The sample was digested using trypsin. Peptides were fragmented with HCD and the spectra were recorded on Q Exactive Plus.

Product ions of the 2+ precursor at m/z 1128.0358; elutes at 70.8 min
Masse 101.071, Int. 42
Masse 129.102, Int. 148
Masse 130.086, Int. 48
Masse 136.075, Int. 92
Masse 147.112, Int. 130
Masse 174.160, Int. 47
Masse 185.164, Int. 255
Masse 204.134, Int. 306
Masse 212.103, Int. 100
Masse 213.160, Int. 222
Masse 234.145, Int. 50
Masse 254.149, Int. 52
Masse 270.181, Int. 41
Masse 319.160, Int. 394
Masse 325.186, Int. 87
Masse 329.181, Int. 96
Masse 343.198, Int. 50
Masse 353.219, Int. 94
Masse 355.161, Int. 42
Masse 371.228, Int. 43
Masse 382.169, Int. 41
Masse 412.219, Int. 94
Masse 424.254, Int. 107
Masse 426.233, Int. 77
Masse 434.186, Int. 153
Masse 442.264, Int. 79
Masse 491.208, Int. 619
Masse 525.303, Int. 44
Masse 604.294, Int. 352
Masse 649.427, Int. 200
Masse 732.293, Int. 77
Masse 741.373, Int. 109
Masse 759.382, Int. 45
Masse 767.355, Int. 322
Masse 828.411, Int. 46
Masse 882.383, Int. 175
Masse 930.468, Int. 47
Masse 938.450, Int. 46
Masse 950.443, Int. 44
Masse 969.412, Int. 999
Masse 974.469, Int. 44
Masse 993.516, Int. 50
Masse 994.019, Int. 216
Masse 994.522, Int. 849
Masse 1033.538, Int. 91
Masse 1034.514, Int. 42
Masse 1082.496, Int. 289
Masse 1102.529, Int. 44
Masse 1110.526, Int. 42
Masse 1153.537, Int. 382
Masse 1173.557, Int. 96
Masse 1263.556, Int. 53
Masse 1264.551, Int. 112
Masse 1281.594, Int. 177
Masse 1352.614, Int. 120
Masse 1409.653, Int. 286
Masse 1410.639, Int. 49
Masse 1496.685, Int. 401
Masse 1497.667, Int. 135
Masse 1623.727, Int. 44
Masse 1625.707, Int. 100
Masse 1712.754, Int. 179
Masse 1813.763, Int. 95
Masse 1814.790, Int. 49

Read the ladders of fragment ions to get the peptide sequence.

The neutral mass is 2254.057 Da for the 2+ precursor at m/z 1128.0358.

y ladder as read from the C-terminus, with water plus a proton (19.018) as the base:
y1 147.112: +128.094 = K
y2 204.134: +57.022 = G
y3 319.160: +115.026 = tentatively D
y4 434.186: +115.026 = D
y5 491.208: +57.022 = G
y6 604.294: +113.086 = L/I
y7 767.355: +163.061 = Y
y8 882.383: +115.028 = D
y9 969.412: +87.029 = S
y10 1082.496: +113.084 = L/I
y11 1153.537: +71.041 = A
y12 1281.594: +128.057 = Q
y13 1352.614: +71.020 = A
y14 1409.653: +57.039 = G
y15 1496.685: +87.032 = S
y17 1712.754: +216.069 = a gap that may be D + T, or E + S (this step gives no order)
Spacing between the final y ion and MH+: 542.31 = a stretch of undetermined residues

b ions in order from the N-terminus, measured from a proton (1.007):
b2 213.160: +212.153 = a gap that may be L/I + V (this step gives no order)
b3 270.181: +57.021 = G
b4 371.228: +101.047 = T
b5 442.264: +71.036 = A
b(n) 759.382: +317.118 = a gap that may be M + W (this step gives no order)
b(n) 974.469: +215.087 = a gap that may be N + T, or Q + S (this step gives no order)
b(n) 1102.529: +128.060 = Q
b(n) 1173.557: +71.028 = A

Between the cleavages of b 442.264 and y 1712.754, by the precursor mass: 101.05 = T

These steps get as far as [212.153 Da]GTAT[216.069 Da]SGAQALSDYLGD[115.026 Da]GK, leaving the gaps open. Read L as L or I.

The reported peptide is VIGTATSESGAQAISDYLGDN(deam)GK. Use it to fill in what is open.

VI accounts for the 212.153 gap (calc. 212.152).
SE accounts for the 216.069 gap (calc. 216.075).
N(deam) accounts for the 115.026 gap (calc. 115.027).
Peptide mass: 2254.060 Da (calculated).

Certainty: very strong, 99%
Peak annotations: 147.112: y1, 204.134: y2, 319.160: y3, 434.186: y4, 491.208: y5, 604.294: y6, 767.355: y7, 882.383: y8, 969.412: y9, 1082.496: y10, 1153.537: y11, 1281.594: y12, 1352.614: y13, 1409.653: y14, 1496.685: y15, 1625.707: y16, 1712.754: y17, 213.160: b2, 270.181: b3, 371.228: b4, 442.264: b5, 759.382: b8, 974.469: b11, 1102.529: b12, 1173.557: b13, 129.102: y1-H2O, 130.086: y1-NH3, 1264.551: y12-NH3, 353.219: b4-H2O, 424.254: b5-H2O, 525.303: b6-H2O, 741.373: b8-H2O, 828.411: b9-H2O, 185.164: a2, 343.198: IGTA internal, 101.071: imm Q, 136.075: imm Y